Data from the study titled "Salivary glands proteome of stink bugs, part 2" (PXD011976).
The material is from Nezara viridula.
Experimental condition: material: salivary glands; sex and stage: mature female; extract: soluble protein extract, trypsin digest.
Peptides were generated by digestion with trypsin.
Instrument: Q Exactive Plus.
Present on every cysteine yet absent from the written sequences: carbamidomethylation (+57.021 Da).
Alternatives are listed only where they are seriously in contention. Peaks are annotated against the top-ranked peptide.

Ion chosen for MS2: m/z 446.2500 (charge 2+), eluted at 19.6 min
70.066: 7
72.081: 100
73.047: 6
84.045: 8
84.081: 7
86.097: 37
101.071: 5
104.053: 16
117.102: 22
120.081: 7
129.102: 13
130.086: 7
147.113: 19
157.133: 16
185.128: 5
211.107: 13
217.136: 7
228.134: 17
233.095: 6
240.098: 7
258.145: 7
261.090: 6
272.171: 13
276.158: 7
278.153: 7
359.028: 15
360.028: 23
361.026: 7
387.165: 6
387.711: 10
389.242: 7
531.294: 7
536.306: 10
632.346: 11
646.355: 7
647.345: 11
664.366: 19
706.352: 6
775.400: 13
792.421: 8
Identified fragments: 147.11 = y1 | 276.16 = y2 | 389.24 = y3 | 536.31 = y4 | 664.37 = y5 | 792.42 = y6 | 228.13 = b2 | 129.10 = y1-H2O | 130.09 = y1-NH3 | 258.15 = y2-H2O | 646.36 = y5-H2O | 647.35 = y5-NH3 | 775.40 = y6-NH3 | 387.71 = y6-H2O++ | 211.11 = b2-NH3 | 72.08 = imm V | 84.05 = imm E-H2O | 84.08 = imm K-NH3 | 86.10 = imm L/I | 101.07 = imm Q | 120.08 = imm F
Peptide call: VQQFLEK - high
PTMs: none | Bonds covered: 6 of 6 | Neutral mass: 890.485 Da | Residues whose order the peaks leave open: none